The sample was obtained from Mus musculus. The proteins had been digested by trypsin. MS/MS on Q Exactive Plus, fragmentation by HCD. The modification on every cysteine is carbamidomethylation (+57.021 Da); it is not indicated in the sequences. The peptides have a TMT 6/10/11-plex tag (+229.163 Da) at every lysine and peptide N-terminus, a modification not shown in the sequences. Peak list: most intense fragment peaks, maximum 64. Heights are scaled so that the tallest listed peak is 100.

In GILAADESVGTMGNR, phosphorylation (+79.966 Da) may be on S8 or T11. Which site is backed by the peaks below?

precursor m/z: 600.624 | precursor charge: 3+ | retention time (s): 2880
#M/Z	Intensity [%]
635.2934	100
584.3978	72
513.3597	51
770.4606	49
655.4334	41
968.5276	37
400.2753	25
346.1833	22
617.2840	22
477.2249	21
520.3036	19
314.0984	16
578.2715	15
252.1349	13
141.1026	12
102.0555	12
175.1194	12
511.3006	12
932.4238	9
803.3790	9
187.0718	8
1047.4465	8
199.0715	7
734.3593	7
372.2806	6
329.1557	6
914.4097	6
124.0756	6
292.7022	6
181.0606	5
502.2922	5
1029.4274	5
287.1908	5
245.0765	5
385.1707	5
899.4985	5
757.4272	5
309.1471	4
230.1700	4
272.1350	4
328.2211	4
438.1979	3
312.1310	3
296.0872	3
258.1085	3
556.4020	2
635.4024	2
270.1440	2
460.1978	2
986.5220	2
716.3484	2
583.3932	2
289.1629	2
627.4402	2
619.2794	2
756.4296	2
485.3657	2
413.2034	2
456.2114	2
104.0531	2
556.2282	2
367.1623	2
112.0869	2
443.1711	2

S8 is the site: GILAADES(ph)VGTMGNR. Putting the modification on S8 matches y5 at 578.2715, y6 at 635.2934 and y7 at 734.3593; putting it on T11 does not.

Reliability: near certain, 99%
Labelled peaks: 635.2934 = y6, 584.3978 = b4, 513.3597 = b3, 770.4606 = b6, 655.4334 = b5, 968.5276 = b8-98, 400.2753 = b2, 346.1833 = y3, 617.2840 = y6-18, 477.2249 = y4, 578.2715 = y5, 102.0555 = imm(E), 175.1194 = y1, 932.4238 = y9-98, 803.3790 = y8-98, 187.0718 = int AD, 1047.4465 = y10-98, 734.3593 = y7, 372.2806 = a2, 329.1557 = y3-17, 287.1908 = b1, 245.0765 = int DE, 899.4985 = b7, 309.1471 = y6-18^2, 230.1700 = whole tag, 272.1350 = y2-17, 258.1085 = int AAD, 556.4020 = a4, 460.1978 = y4-17, 716.3484 = y7-18, 289.1629 = y2, 627.4402 = a5, 485.3657 = a3, 104.0531 = imm(M), 112.0869 = imm(R-17)